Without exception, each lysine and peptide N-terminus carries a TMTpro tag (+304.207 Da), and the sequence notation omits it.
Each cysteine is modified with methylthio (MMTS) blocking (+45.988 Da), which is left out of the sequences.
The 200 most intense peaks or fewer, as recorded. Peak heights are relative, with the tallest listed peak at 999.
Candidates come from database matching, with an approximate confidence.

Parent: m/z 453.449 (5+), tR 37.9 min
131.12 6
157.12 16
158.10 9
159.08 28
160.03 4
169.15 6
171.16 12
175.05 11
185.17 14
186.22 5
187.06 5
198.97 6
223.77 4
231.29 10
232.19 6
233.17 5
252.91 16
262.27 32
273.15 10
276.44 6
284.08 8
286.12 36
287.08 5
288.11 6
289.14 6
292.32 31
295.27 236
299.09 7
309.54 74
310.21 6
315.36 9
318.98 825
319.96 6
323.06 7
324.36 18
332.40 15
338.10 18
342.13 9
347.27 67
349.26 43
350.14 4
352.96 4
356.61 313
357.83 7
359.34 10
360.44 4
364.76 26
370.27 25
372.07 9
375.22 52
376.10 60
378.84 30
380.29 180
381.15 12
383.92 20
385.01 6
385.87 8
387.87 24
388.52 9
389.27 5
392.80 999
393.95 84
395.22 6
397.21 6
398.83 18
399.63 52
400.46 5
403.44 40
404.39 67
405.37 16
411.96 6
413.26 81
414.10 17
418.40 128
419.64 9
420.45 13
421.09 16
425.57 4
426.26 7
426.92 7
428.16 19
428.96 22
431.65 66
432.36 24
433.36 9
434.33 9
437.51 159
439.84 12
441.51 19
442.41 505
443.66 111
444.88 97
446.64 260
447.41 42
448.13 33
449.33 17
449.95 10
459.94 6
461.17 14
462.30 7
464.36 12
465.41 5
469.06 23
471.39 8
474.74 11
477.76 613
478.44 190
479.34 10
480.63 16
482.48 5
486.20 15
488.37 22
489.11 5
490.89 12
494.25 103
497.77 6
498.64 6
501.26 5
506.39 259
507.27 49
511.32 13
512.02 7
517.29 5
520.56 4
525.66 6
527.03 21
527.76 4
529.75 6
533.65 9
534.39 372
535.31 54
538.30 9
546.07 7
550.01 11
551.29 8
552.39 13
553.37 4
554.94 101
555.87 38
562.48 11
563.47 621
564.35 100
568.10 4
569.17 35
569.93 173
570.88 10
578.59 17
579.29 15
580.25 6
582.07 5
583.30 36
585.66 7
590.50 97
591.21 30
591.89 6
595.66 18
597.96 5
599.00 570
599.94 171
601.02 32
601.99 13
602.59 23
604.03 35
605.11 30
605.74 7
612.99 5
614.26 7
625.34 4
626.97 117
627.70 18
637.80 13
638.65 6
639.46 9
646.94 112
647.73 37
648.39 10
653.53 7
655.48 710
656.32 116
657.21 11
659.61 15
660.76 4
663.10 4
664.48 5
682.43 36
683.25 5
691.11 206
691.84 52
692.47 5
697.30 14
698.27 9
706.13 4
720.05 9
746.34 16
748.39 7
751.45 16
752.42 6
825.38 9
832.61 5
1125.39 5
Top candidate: RGEHVALANWQNHASLR
Confidence in the match: almost certain
Chemical formula: C92[13C]7H156N32[15N]2O27
Intensity explained: 53%
Backbone bonds with an ion: 10 of 16
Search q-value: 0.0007
From protein: Translation initiation factor eIF2B subunit delta (EIF2B4, Q9UI10)
Protein positions: 467-483
Protein's organism: Homo sapiens
Fragment matches:
ion	m/z
b(4)²⁺	392.80
y(11)²⁺	655.48
y(9)²⁺	563.47
b(6)²⁺	477.76
y(10)²⁺	599.00
b(5)²⁺	442.41
b(7)²⁺	534.39
y(8)²⁺	506.39
y(12)²⁺	691.11
b(8)³⁺	380.29
b(8)²⁺	569.93
y(11)³⁺	437.51
b(9)³⁺	418.40
b(9)²⁺	626.97
y(13)³⁺	494.25
y(7)²⁺	413.26
y(3)	375.22
y(6)²⁺	349.26
y(5)	583.30
y(5)²⁺	292.32
W immonium	159.08

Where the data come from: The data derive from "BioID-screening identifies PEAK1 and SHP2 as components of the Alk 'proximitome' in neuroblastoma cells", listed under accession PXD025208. The sample was sourced from Homo sapiens. Experimental condition: strain: neuroblastoma cell line expressing inducible ALK-BirA*; material: cells; extract: streptavidin pull-down of biotinylated proteins. Protein cleavage by trypsin. The spectra come from Orbitrap Fusion Lumos, and fragmentation was by CID. Fragment m/z values are accurate only to about 0.5.